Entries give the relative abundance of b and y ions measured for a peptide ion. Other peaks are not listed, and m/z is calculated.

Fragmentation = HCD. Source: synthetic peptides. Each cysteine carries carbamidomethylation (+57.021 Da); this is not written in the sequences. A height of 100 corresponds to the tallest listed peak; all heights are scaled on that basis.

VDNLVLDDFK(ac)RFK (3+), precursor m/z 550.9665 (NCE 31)
776.412; 100 (y12²⁺)
605.335; 93 (y9²⁺)
718.898; 72 (y11²⁺)
555.801; 71 (y8²⁺)
1110.594; 68 (y8)
997.510; 49 (y7)
661.877; 34 (y10²⁺)
215.103; 29 (b2)
882.483; 25 (y6)
329.146; 22 (b3)
767.456; 22 (y5)
1209.663; 22 (y9)
499.259; 19 (y7²⁺)
441.745; 17 (y6²⁺)
442.230; 17 (b4)
384.232; 9 (y5²⁺)
450.282; 8 (y3)
620.388; 8 (y4)
294.181; 4 (y2)
147.113; 3 (y1)
1322.747; 2 (y10)

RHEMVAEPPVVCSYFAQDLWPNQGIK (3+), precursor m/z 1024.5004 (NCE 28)
656.373; 100 (y6)
853.398; 76 (b7)
842.452; 28 (y7)
475.729; 20 (b8²⁺)
573.790; 17 (b10²⁺)
1146.572; 17 (b10)
1245.641; 17 (b11)
1269.659; 15 (y11)
1058.983; 13 (b18²⁺)
623.324; 11 (b11²⁺)
901.921; 11 (b15²⁺)
955.536; 11 (y8)
1070.563; 11 (y9)
1115.525; 11 (b19²⁺)
1198.621; 11 (y10)
653.319; 9 (b5)
724.356; 9 (b6)
1416.727; 9 (y12)
524.256; 7 (b9²⁺)
703.339; 7 (b12²⁺)
828.387; 7 (b14²⁺)
950.451; 7 (b8)
445.277; 6 (y4)
937.440; 6 (b16²⁺)
1110.051; 6 (y19²⁺)
1579.790; 6 (y13)
1655.767; 6 (b14)
147.113; 4 (y1)
317.218; 4 (y3)
746.855; 4 (b13²⁺)
1001.469; 4 (b17²⁺)
1208.564; 4 (b20²⁺)
1405.672; 4 (b12)
1492.703; 4 (b13)
1802.835; 4 (b15)
1406.652; 2 (b24²⁺)

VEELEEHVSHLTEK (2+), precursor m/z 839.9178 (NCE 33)
229.118; 100 (b2)
358.161; 78 (b3)
714.378; 55 (y6)
147.113; 50 (y1)
595.278; 49 (b10²⁺)
725.862; 49 (y12²⁺)
1208.591; 49 (y10)
377.203; 47 (y3)
950.505; 41 (y8)
766.865; 36 (b13²⁺)
813.446; 35 (y7)
1079.548; 33 (y9)
866.389; 30 (b7)
627.346; 28 (y5)
1302.632; 28 (b11)
965.457; 27 (b8)
661.341; 25 (y11²⁺)
276.155; 24 (y2)
604.799; 19 (y10²⁺)
702.344; 18 (b12²⁺)

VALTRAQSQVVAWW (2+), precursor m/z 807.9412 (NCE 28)
1224.706; 100 (b12)
527.804; 54 (b10²⁺)
391.176; 48 (y2)
1153.669; 42 (b11)
478.270; 30 (b9²⁺)
1054.600; 29 (b10)
577.338; 19 (b11²⁺)
205.097; 16 (y1)
955.532; 16 (b9)
705.896; 15 (b13²⁺)
612.857; 12 (b12²⁺)
740.441; 10 (b7)
1410.785; 8 (b13)
462.214; 7 (y3)
171.113; 5 (b2)
827.473; 4 (b8)
541.346; 3 (b5)
561.282; 3 (y4)
414.240; 2 (b8²⁺)
612.383; 2 (b6)
284.197; 1 (b3)

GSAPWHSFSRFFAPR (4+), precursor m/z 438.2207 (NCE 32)
626.323; 100 (y10²⁺)
557.793; 53 (y9²⁺)
719.362; 48 (y11²⁺)
512.262; 22 (y12³⁺)
417.884; 14 (y10³⁺)
479.911; 10 (y11³⁺)
514.277; 10 (y8²⁺)
145.061; 8 (b2)
440.743; 6 (y7²⁺)
175.119; 5 (y1)
767.889; 5 (y12²⁺)
272.172; 4 (y2)
535.941; 4 (y13³⁺)
637.346; 4 (y5)
343.209; 3 (y3)
490.277; 2 (y4)

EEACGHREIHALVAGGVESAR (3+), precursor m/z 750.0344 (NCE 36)
746.379; 100 (y8)
610.267; 73 (b10²⁺)
845.448; 70 (y9)
645.786; 53 (b11²⁺)
675.342; 52 (y7)
958.532; 52 (y10)
1029.569; 31 (y11)
175.119; 28 (y1)
1082.468; 27 (b9)
702.328; 24 (b12²⁺)
333.188; 19 (y3)
969.384; 17 (b8)
485.196; 13 (b8²⁺)
995.505; 13 (y19²⁺)
541.738; 12 (b9²⁺)
618.321; 12 (y6)
259.092; 11 (b2)
879.972; 7 (y17²⁺)
751.862; 6 (b13²⁺)
840.342; 6 (b7)
1219.527; 5 (b10)